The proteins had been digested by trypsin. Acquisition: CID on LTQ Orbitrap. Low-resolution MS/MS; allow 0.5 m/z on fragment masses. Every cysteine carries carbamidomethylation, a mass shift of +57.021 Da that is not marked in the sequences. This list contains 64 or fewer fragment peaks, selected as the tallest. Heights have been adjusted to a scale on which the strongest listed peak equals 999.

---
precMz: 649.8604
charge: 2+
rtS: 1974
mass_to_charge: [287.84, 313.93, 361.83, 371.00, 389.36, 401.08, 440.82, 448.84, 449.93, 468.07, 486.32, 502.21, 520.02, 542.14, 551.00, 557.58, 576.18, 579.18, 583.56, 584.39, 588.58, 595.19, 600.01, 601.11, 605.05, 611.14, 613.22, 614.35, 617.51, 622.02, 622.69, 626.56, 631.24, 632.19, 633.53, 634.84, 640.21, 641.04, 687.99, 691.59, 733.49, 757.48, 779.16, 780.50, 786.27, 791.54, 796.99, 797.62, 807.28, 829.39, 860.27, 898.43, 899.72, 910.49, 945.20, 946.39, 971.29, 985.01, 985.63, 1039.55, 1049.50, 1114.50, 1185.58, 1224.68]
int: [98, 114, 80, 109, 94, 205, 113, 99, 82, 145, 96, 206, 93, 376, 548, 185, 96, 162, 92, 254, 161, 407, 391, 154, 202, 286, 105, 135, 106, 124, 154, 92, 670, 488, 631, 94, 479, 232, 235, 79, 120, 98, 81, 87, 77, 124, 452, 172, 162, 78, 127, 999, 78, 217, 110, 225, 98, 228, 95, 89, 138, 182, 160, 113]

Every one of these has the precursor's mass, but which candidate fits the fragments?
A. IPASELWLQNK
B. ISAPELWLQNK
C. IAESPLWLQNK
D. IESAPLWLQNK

IAESPLWLQNK, candidate C.

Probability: 99%
Ions assigned:
313.93,b3
389.36,y3
401.08,b4
502.21,y4
611.14,b6
898.43,y7
910.49,b8
985.63,y8
1114.50,y9
1185.58,y10